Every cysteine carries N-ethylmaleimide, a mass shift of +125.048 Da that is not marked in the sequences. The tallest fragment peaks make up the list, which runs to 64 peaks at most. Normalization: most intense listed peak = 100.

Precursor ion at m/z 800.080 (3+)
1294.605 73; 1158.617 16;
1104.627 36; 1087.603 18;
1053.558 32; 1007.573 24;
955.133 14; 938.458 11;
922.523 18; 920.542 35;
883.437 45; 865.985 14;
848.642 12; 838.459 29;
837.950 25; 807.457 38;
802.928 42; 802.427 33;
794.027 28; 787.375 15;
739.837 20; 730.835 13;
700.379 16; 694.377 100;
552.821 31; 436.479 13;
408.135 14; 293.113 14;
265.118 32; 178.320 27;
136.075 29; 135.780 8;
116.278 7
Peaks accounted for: 694.377 y6 | 807.457 y7 +L | 920.542 y8 +L | 1007.573 y9 +S | 1104.627 y10 +P | 552.821 y10++ | 865.985 y16++ | 922.523 y17++ +I | 1053.558 y19++ +DF | 293.113 b2 +YE | 408.135 b3 +D | 1294.605 b11 | 739.837 b13++ +PS | 1087.603 y10-NH3 | 730.835 b13-H2O++ | 787.375 b14-H2O++ | 265.118 a2 | 136.075 imm Y
ID: YEDFIRPTASNPSLLPSYSLK
Est. probability: 0.90
Could also be: nothing close
Elemental formula: C110H168N26O34
Intensity explained: 63%
Cleavages seen: 9 of 20
Neutral mass: 2397.218 Da
Cleavage: one end was not made by the enzyme
Order taken from the database: Y1-E2, R6-N11, P16-K21

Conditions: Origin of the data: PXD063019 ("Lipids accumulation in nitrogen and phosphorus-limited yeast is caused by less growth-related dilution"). Species in the dataset: Yarrowia lipolytica and Rhodotorula toruloides. Recorded for this sample: strain: IFO0880; material: cells; method: label-free data-dependent acquisition, Orbitrap Fusion Lumos. For digestion, trypsin was used. Peptides were fragmented with HCD.